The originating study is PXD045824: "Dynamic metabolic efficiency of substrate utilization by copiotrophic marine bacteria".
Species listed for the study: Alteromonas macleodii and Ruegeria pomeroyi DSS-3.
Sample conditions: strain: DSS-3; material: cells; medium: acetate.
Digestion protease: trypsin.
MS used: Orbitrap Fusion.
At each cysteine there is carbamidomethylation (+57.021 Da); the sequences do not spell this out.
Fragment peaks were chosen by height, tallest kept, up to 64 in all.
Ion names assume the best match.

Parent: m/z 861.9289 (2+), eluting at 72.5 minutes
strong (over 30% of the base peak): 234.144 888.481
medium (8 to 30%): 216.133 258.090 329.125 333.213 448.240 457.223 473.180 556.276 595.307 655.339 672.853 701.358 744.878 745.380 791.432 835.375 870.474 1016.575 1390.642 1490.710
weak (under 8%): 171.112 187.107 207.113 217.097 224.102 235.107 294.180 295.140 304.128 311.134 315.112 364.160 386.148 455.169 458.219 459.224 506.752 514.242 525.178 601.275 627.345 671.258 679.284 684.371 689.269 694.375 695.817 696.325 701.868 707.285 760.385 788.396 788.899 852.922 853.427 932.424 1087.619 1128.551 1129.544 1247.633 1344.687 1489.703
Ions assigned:
- 234.144: y2+
- 333.213: y3+
- 448.240: y4+
- 595.307: y5+
- 694.375: y6+
- 791.432: y7+
- 888.481: y8+
- 1016.575: y9+
- 1087.619: y10+
- 1247.633: y11+
- 1344.687: y12+
- 672.853: y12++
- 701.358: y13++
- 744.878: y14++
- 788.396: y15++
- 235.107: b2+
- 707.285: b7+
- 835.375: b8+
- 932.424: b9+
- 1128.551: b11+
- 1390.642: b13+
- 695.817: b13++
- 1489.703: b14+
- 216.133: y2-H2O+
- 870.474: y8-H2O+
- 217.097: b2-H2O+
- 304.128: b3-H2O+
- 689.269: b7-H2O+
- 207.113: a2+
- 679.284: a7+
- 852.922: precursor-H2O++
- 187.107: internal VS
- 258.090: internal PC
- 294.180: internal PPV
- 315.112: internal GPC
- 329.125: internal PCA
- 386.148: internal GPCA
- 457.223: internal PCAK
- 459.224: internal PVFD
- 556.276: internal PPVFD
- 655.339: internal PPVFDV
- 745.380: y14++ 13C
- 788.899: y15++ 13C
- 853.427: precursor-H2O++ 13C
- 1129.544: b11+ 13C
- 1490.710: b14+ 13C
Best candidate: FSSGPCAKPPVFDVSK
ID confidence: 99%
Bonds covered: 14 of 15
Source protein: phosphoserine transaminase (SPO3354, Q5LN58)